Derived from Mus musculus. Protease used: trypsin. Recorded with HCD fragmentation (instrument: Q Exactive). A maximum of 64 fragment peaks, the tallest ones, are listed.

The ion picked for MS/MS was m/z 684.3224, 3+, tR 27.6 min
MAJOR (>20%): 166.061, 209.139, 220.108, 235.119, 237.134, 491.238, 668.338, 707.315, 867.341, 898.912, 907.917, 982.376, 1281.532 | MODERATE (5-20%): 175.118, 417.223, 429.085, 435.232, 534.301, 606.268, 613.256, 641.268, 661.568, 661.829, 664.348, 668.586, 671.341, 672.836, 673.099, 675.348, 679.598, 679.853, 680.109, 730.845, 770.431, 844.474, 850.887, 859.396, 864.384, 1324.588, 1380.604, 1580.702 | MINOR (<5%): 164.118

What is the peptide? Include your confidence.
1) VHPHSLVGK[+114.0429]DC[+57.0215]TDGVC[+57.0215]R [0.99]

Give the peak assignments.
175.118 y1; 491.238 y4; 606.268 y5; 707.315 y6; 867.341 y7; 982.376 y8; 1281.532 y10; 641.268 y10 2+; 1380.604 y11; 1580.702 y13; 859.396 y14 2+; 907.917 y15 2+; 237.134 b2; 770.431 b7; 672.836 b11 2+; 850.887 y14-NH3 2+; 898.912 y15-H2O 2+; 209.139 a2; 235.119 internal HP; 435.232 internal PHSL; 534.301 internal PHSLV

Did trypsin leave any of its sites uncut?
Missed cleavages: none.

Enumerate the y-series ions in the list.
y1, y4, y5, y6, y7, y8, y10, y11, y13, y14 and y15.

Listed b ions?
b2, b7 and b11.

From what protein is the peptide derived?
Transcription factor RelB (Relb, Q04863), residues 171 to 187.